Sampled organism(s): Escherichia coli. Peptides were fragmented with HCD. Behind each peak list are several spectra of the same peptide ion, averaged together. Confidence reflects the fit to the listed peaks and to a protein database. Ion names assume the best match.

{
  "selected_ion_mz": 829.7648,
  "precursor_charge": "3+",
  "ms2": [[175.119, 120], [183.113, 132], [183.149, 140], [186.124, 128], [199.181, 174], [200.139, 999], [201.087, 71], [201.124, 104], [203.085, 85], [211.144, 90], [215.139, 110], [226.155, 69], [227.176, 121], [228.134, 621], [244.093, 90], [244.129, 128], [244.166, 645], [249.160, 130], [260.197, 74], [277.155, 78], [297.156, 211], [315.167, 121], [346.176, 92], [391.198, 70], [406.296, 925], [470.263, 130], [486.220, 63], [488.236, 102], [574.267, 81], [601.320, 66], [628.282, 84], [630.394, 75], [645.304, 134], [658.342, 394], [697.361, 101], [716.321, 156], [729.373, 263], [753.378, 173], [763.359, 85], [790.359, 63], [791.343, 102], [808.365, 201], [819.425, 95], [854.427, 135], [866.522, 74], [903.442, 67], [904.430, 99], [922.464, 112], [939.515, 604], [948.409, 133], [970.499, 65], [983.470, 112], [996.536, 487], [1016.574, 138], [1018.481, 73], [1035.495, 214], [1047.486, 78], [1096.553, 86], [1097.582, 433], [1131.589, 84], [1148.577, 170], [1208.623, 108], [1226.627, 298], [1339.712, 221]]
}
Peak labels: y2 = 244.166, y4 = 488.236, y5 = 601.320, y6 = 658.342, y7 = 729.373, y9 = 939.515, y9^2 = 470.263, y10 = 996.536, y11 = 1097.582, y12 = 1226.627, y13 = 1339.712, b2 = 228.134, b3 = 315.167, b6 = 574.267, b7 = 645.304, b8 = 808.365, b10 = 1035.495, b11 = 1148.577, y2-H2O = 226.155, y12-H2O = 1208.623, b3-H2O = 297.156, b7-NH3 = 628.282, b8-H2O = 790.359, b8-NH3 = 791.343, b9-H2O = 903.442, b9-NH3 = 904.430, a2 = 200.139, int. IS-H2O = 183.113, int. PL-CO = 183.149, int. IL-CO = 199.181, int. IS = 201.124, int. PL = 211.144, int. IL = 227.176, int. YL-CO = 249.160, int. YL = 277.155, int. YLN = 391.198
Best hit: NISMGAAYLNILETGPLAGIEDPK (confidence 99%)
PTMs: none
Elemental formula: C110H179N27O36S
Matched intensity: 69%
From protein: Endo-type membrane-bound lytic murein transglycosylase A (emtA, P0C960)
Position in protein: 113-136
Stretches of unproven order: N1-I2, M4-A6, L9-N10, P16-L17, E21-D22, P23-K24